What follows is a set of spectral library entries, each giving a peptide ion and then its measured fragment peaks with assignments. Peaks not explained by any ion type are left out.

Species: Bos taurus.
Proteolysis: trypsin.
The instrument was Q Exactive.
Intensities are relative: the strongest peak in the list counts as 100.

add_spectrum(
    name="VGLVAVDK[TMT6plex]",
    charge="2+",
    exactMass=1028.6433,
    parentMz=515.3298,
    data=[
    (157.097, 23, "b(2)"),
    (230.170, 90, "cleaved tag"),
    (270.181, 73, "b(3)"),
    (341.218, 19, "GLVA internal"),
    (376.275, 100, "y(1)"),
    (491.303, 67, "y(2)"),
    (590.371, 56, "y(3)"),
    (661.408, 96, "y(4)"),
    (760.476, 18, "y(5)")
]
)
Assignment confidence: 99%

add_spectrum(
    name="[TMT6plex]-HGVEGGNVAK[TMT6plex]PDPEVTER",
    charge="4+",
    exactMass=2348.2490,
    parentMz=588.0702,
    data=[
    (102.055, 11, "imm(E)"),
    (110.072, 60, "imm(H)"),
    (175.119, 33, "y(1)"),
    (184.118, 11, "b(1)^2"),
    (212.629, 9, "b(2)^2"),
    (213.087, 9, "PD internal"),
    (227.103, 9, "PE internal"),
    (230.170, 100, "cleaved tag"),
    (326.685, 7, "b(4)^2"),
    (355.196, 10, "b(5)^2"),
    (367.229, 10, "b(1)"),
    (383.705, 9, "b(6)^2"),
    (424.251, 28, "b(2)"),
    (429.302, 16, "AK[TMT6plex] internal"),
    (440.727, 14, "b(7)^2"),
    (504.274, 10, "y(4)"),
    (523.320, 16, "b(3)"),
    (641.383, 12, "AK[TMT6plex]PD internal"),
    (652.367, 11, "b(4)"),
    (685.877, 19, "y(10)^2"),
    (730.372, 64, "y(6)"),
    (766.402, 10, "b(6)"),
    (880.446, 11, "b(7)"),
    (942.454, 15, "y(8)")
]
)
Assignment confidence: 99%

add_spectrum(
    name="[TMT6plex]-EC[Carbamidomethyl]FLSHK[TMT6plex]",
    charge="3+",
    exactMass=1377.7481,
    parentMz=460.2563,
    data=[
    (110.072, 77, "imm(H)"),
    (120.081, 100, "imm(F)"),
    (133.043, 8, "imm(C(cam))"),
    (225.098, 8, "SH internal"),
    (230.170, 70, "cleaved tag"),
    (257.171, 35, "y(2)^2"),
    (300.687, 9, "y(3)^2"),
    (331.217, 5, "a(1)"),
    (359.212, 20, "b(1)"),
    (376.276, 78, "y(1)"),
    (491.248, 13, "a(2)"),
    (513.335, 24, "y(2)"),
    (519.243, 60, "b(2)"),
    (582.356, 5, "y(3)-H2O"),
    (600.366, 28, "y(3)"),
    (638.316, 25, "a(3)"),
    (666.311, 38, "b(3)"),
    (751.401, 5, "a(4)"),
    (779.396, 12, "b(4)"),
    (866.425, 8, "b(5)")
]
)
Assignment confidence: 99%

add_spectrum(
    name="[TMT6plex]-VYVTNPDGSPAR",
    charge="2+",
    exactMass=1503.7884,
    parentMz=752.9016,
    data=[
    (112.087, 6, "imm(R-NH3)"),
    (136.076, 9, "imm(Y)"),
    (141.102, 6, "PA-CO internal"),
    (158.092, 6, "y(1)-NH3"),
    (169.097, 7, "PA internal"),
    (175.119, 35, "y(1)"),
    (230.170, 100, "cleaved tag"),
    (301.243, 26, "a(1)"),
    (326.182, 27, "y(3)-NH3"),
    (329.239, 40, "b(1)"),
    (343.208, 7, "y(3)"),
    (464.308, 5, "a(2)"),
    (487.262, 71, "y(5)"),
    (492.302, 23, "b(2)"),
    (591.370, 14, "b(3)"),
    (692.415, 9, "b(4)"),
    (699.340, 8, "y(7)"),
    (744.395, 6, "p-NH3^2"),
    (806.460, 15, "b(5)"),
    (813.382, 6, "y(8)"),
    (914.433, 10, "y(9)"),
    (1013.504, 8, "y(10)"),
    (1018.538, 12, "b(7)"),
    (1176.567, 18, "y(11)")
]
)
Assignment confidence: 99%

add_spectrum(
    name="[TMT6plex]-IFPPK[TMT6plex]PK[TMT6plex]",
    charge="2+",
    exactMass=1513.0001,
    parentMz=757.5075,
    data=[
    (120.081, 10, "imm(F)"),
    (230.170, 100, "cleaved tag"),
    (315.259, 29, "a(1)"),
    (343.254, 47, "b(1)"),
    (376.275, 17, "y(1)"),
    (455.318, 4, "y(2)-H2O"),
    (462.328, 9, "a(2)"),
    (464.324, 5, "y(4)^2"),
    (473.328, 31, "y(2)"),
    (490.322, 38, "b(2)"),
    (504.334, 5, "y(5)-NH3^2"),
    (512.849, 29, "y(5)^2"),
    (521.345, 4, "b(5)^2"),
    (552.369, 9, "PPK[TMT6plex] internal"),
    (586.383, 10, "y(6)^2"),
    (699.440, 4, "FPPK[TMT6plex] internal"),
    (830.582, 4, "y(3)"),
    (927.636, 13, "y(4)"),
    (1024.691, 42, "y(5)"),
    (1041.688, 3, "b(5)"),
    (1171.758, 12, "y(6)")
]
)
Assignment confidence: 99%